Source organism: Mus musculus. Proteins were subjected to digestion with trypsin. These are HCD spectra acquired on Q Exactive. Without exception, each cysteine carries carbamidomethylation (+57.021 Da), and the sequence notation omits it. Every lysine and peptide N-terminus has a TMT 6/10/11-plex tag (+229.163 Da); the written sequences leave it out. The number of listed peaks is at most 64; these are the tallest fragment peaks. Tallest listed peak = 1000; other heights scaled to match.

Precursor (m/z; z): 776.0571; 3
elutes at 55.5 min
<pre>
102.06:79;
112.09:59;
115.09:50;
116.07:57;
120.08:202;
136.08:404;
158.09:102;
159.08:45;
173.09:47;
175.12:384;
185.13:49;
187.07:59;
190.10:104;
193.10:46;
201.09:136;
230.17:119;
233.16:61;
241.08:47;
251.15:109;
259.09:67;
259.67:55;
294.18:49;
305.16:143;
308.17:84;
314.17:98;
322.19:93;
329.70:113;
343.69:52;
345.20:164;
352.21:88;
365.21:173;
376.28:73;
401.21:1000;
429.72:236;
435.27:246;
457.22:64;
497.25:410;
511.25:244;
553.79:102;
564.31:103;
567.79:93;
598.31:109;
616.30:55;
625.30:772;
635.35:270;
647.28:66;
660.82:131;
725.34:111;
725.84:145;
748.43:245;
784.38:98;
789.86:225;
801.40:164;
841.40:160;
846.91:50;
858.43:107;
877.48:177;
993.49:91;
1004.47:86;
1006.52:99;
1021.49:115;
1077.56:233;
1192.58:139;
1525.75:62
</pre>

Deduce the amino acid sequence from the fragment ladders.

The precursor sits at m/z 776.0571 with charge 3+, so the neutral mass is 2325.149 Da.

Stepping through the y ions from the C-terminus, beginning from water plus a proton (19.018):
y1 175.12: +156.10 = R
y2 322.19: +147.07 = F
y3 435.27: +113.08 = L/I
y4 564.31: +129.04 = E
y5 635.35: +71.04 = A
y6 748.43: +113.08 = L/I
y7 877.48: +129.05 = E
y8 1006.52: +129.04 = E
y9 1077.56: +71.04 = A
y10 1192.58: +115.02 = D
y(n) 1525.75: +333.17 = a gap of unknown composition
Mass difference, last y ion to MH+: 800.41 = a gap of unknown composition

b ladder as read from the N-terminus, with a proton (1.007) as the base:
b1 345.20: +344.19 = D with the terminal +229.16
b(n) 801.40: +456.20 = a gap of unknown composition
b(n) 858.43: +57.03 = G
b(n) 1021.49: +163.06 = Y

Across the two ladders, b 1021.49 to the complement of y 1192.58: 113.09 = L/I

What the steps support is D<456.20>GYLDAEELAELFR; they leave the rest open. Mass does not tell L from I, so L stands for either.

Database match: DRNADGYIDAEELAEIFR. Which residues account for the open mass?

The gap of 456.20 is RNAD, calculated 456.208.
The peptide's calculated mass is 2325.144 Da.

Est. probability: 99%
Annotation:
y1 175.12
y2 322.19
y3 435.27
y4 564.31
y5 635.35
y6 748.43
y7 877.48
y8 1006.52
y9 1077.56
y10 1192.58
y13 1525.75
b1 345.20
b2²⁺ 251.15
b3²⁺ 308.17
b4²⁺ 343.69
b5 801.40
b5²⁺ 401.21
b6 858.43
b6²⁺ 429.72
b7 1021.49
b7²⁺ 511.25
b8²⁺ 567.79
b9²⁺ 625.30
b10²⁺ 660.82
b11²⁺ 725.34
b12²⁺ 789.86
y1-NH3 158.09
y2-NH3 305.16
b3-NH3 598.31
b5-NH3 784.38
b6-NH3 841.40
b7-NH3 1004.47
b9-H2O²⁺ 616.30
a7 993.49
int(AD-CO) 159.08
int(AE-CO) 173.09
int(LA) 185.13
int(AD) 187.07
int(AE) 201.09
int(EE-H2O) 241.08
int(EE) 259.09
int(ELA) 314.17
int(RNAD) 457.22
Imm-E 102.06
Imm-R-NH3 112.09
Imm-F 120.08
Imm-Y 136.08
intact tag 230.17
b11²⁺ 13C 725.84